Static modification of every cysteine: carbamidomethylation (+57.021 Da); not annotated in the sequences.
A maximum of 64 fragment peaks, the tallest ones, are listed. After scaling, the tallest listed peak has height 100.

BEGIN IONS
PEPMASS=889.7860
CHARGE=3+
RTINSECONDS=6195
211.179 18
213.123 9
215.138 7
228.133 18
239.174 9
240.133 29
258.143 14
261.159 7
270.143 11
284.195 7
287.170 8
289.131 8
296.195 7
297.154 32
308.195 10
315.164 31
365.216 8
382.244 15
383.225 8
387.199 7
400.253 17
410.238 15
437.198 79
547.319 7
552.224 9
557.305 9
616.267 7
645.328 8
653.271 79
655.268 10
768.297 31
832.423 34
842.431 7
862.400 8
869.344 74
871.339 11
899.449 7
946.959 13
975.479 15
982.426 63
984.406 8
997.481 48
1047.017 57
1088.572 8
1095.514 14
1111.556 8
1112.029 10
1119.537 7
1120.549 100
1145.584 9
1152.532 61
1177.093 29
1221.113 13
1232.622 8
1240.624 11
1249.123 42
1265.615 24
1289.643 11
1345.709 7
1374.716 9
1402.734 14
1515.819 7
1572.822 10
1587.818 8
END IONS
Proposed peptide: GIGSLFVTNDREIIGILTDTDMMR
Probability: 0.99
Alternatives: none
Elemental formula: C114H191N31O38S2
Mass error: -1.7 ppm
Share of listed intensity explained: 78%
Bonds covered: 18 of 23
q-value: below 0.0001
Organism: Nitrospira moscoviensis
Precursor neutral mass: 2666.336 Da
Stretches of unproven order: G1-I2, N9-D10, R11-E12, M22-R24
Fragment ions: y3 at 437.20; y4 at 552.22; y5 at 653.27; y6 at 768.30; y7 at 869.34; y8 at 982.43; y9 at 1095.51; y10 at 1152.53; y11 at 1265.62; y14++ at 832.42; y16++ at 946.96; y17++ at 997.48; y18++ at 1047.02; y19++ at 1120.55; y20++ at 1177.09; y22++ at 1249.12; b3 at 228.13; b4 at 315.16; b12 at 1289.64; b12++ at 645.33; b13 at 1402.73; b14 at 1515.82; b15 at 1572.82; y2-NH3 at 289.13; y19-NH3++ at 1112.03; b4-H2O at 297.15; b5-H2O at 410.24; b6-H2O at 557.31; a4 at 287.17; internal LT at 215.14; internal IGS-H2O at 240.13; internal IGS at 258.14; internal LF at 261.16; internal IIG at 284.20

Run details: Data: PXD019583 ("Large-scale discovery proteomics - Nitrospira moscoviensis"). The biological source of the sample is Nitrospira moscoviensis. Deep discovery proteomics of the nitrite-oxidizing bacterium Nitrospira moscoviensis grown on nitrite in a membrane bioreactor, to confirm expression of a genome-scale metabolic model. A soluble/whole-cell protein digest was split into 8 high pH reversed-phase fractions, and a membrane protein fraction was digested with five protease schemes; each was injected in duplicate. Conditions of this sample: run type: fraction series; strain: M-1; genome: NZ_CP011801.1; material: cells; medium: NOB mineral salts medium with nitrite; setting: membrane bioreactor, steady state; extract: soluble protein fraction, high pH reversed-phase fractionated; fraction: high pH fraction 6. Digested with trypsin. Source instrument: Q Exactive.